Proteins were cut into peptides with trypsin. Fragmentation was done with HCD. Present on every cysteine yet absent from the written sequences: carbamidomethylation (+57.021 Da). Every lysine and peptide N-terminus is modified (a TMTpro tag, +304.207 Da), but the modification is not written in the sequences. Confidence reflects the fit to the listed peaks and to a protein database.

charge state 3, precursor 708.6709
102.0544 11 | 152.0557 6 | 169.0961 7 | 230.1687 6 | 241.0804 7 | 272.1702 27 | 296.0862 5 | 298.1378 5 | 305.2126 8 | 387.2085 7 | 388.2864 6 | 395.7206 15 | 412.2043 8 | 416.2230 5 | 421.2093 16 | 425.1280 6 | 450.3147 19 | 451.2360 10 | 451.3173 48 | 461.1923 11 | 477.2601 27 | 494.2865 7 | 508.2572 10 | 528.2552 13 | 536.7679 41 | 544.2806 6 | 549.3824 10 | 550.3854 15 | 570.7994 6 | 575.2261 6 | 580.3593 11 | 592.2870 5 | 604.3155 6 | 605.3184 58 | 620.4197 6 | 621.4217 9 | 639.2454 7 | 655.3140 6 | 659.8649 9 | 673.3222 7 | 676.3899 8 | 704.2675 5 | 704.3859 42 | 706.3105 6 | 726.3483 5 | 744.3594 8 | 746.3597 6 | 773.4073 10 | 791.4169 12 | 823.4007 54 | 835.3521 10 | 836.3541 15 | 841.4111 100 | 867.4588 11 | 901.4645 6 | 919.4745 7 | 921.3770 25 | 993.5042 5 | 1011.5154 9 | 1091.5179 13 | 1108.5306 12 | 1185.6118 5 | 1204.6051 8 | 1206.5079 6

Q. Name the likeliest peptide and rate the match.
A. GDQVS(ph)QNGLPAEQGSPR
Conf.: secure
Other contenders: nothing close

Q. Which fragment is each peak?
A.
102.05,E immonium
169.10,int. PA
272.17,y2
298.14,int. PAE
305.21,whole tag
412.20,y8-H2O^2
416.22,y4
421.21,y8^2
477.26,b2
544.28,y5
605.32,b3
655.31,y6-H2O
673.32,y6
676.39,a4
704.39,b4
726.35,y7-H2O
744.36,y7
773.41,b5-H3PO4
823.40,y8-H2O
841.41,y8
901.46,b6-H3PO4
993.50,y10-H2O
1011.52,y10
1108.53,y11-NH3
1185.61,b9-H3PO4

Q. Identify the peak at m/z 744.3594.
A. At m/z 744.3594 the ion is y7, which denotes the last 7 residues (AEQGSPR), charge 1+.

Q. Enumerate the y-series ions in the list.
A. y2, y4, y5, y6, y7, y8 and y10.

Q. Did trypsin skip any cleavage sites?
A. Count: 0.